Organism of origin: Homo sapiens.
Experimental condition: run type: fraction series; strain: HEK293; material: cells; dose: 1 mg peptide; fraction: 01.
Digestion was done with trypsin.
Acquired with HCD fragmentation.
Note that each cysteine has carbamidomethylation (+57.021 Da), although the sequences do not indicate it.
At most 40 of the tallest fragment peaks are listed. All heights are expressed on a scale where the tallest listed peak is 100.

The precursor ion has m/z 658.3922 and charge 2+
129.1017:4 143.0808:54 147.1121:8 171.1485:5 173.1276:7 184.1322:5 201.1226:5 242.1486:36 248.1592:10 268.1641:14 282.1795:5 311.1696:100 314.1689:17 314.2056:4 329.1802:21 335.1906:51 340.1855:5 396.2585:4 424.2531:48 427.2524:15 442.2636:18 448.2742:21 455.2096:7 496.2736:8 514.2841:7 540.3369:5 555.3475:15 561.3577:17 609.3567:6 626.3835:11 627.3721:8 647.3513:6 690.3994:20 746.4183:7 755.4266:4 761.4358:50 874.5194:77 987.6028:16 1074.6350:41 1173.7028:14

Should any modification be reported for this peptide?
Yes, it bears carbamylation on the N-terminus.

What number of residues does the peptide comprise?
Its length is 12 residues.

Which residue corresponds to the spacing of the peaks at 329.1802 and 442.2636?
They sit 113.0834 apart, and that matches leucine or isoleucine (L/I) (residue mass 113.0841).

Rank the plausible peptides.
[Carbamyl]-VVSIIAELLSTK
Assignment confidence: near certain

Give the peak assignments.
y1-H2O = 129.10, b1 = 143.08, y1 = 147.11, internal-SI-CO = 173.13, internal-SI = 201.12, b2 = 242.15, y2 = 248.16, b3-H2O = 311.17, internal-IAE = 314.17, internal-SII = 314.21, b3 = 329.18, y3 = 335.19, b4-H2O = 424.25, internal-IIAE = 427.25, b4 = 442.26, y4 = 448.27, b5 = 555.35, y5 = 561.36, b6 = 626.38, y6 = 690.40, b7 = 755.43, y7 = 761.44, y8 = 874.52, y9 = 987.60, y10 = 1074.64, y11 = 1173.70